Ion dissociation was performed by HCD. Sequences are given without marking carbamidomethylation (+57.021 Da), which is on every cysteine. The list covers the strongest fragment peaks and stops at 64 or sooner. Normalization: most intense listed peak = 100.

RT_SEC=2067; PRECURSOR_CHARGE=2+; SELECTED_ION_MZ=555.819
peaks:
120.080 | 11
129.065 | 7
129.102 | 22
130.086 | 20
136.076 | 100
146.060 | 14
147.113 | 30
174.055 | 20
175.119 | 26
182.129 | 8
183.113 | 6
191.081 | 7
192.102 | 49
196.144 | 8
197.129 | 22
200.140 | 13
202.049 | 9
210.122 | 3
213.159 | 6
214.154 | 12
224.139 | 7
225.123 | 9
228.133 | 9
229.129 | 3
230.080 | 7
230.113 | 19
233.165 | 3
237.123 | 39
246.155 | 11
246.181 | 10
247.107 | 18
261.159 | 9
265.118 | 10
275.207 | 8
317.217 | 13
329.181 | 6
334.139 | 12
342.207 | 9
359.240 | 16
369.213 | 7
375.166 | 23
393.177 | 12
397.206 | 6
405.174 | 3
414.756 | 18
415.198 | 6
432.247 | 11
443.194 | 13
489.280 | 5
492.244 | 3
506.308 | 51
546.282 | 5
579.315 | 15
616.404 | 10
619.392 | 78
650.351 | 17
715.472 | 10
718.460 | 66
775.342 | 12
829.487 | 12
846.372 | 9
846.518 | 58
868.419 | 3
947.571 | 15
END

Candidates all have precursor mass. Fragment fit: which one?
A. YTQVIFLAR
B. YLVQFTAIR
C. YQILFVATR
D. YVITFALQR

Option A, YTQVIFLAR.

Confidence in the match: firm
Annotation: 120.080 [imm. F]; 136.076 [imm. Y]; 175.119 [y1+]; 200.140 [QV-CO internal]; 213.159 [VI internal]; 228.133 [QV internal]; 229.129 [y2-NH3+]; 230.113 [TQ internal]; 233.165 [IF-CO internal]; 237.123 [a2+]; 246.155 [y2+]; 247.107 [b2-H2O+]; 261.159 [IF internal]; 265.118 [b2+]; 329.181 [TQV internal]; 359.240 [y3+]; 375.166 [b3-H2O+]; 393.177 [b3+]; 489.280 [y4-NH3+]; 492.244 [b4+]; 506.308 [y4+]; 619.392 [y5+]; 718.460 [y6+]; 829.487 [y7-NH3+]; 846.518 [y7+]; 947.571 [y8+]